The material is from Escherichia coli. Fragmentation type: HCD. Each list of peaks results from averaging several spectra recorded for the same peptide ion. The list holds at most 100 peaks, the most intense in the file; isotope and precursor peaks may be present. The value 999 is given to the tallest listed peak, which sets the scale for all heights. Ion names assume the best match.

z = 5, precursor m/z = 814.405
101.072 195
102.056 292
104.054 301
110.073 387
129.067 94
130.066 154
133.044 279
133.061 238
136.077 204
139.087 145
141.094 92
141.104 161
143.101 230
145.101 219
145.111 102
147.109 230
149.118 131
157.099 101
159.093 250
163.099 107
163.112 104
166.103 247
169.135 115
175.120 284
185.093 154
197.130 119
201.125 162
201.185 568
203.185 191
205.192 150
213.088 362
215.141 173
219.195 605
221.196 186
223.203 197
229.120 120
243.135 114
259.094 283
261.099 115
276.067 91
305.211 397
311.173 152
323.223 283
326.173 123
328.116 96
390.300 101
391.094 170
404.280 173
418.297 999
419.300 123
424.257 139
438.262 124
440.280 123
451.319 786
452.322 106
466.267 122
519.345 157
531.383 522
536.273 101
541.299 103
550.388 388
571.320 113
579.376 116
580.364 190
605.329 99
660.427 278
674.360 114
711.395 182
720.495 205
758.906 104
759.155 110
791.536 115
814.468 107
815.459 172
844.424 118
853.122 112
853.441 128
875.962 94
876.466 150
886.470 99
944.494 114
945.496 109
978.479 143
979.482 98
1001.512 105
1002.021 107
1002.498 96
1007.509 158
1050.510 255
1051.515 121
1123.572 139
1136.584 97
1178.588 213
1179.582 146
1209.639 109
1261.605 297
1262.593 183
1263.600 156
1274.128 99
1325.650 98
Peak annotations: 418.30 b1, 531.38 b2, 305.21 cleaved tag, 110.07 immonium H, 104.05 immonium M, 1261.61 y11, 102.06 immonium E, 175.12 y1, 133.04 immonium C(cam), 660.43 b3, 1050.51 b6, 159.09 immonium W, 1262.59 b8, 391.09 int C(+57.02)DD, 1263.60 b8 iso1, 876.47 y13++ iso1, 978.48 y8, 1123.57 y17++, 419.30 b1 iso1, 326.17 int PDL, 1051.52 b6 iso1, 944.49 y14++, 1002.02 y15++ iso1, 1001.51 y15++, 390.30 a1, 536.27 y4, 979.48 y8 iso1, 328.12 int DDP, 875.96 y13++
Best match: (+304.21)-LLEC(+57.02)DDPDLFNWLMNHGK(+304.21)PADAELEMMVR
Assignment confidence: 0.99
Alternatives: nothing close
Modifications: an iTRAQ 8-plex tag on the N-terminus, carbamidomethylation on C4 and an iTRAQ 8-plex tag on K18
Molecular formula: C164[13C]14H279N45[15N]2O53S4
Calculated monoisotopic mass: 4066.9875 Da
Explained intensity: 35%
Backbone bonds with an ion: 13 of 28
Species: Escherichia coli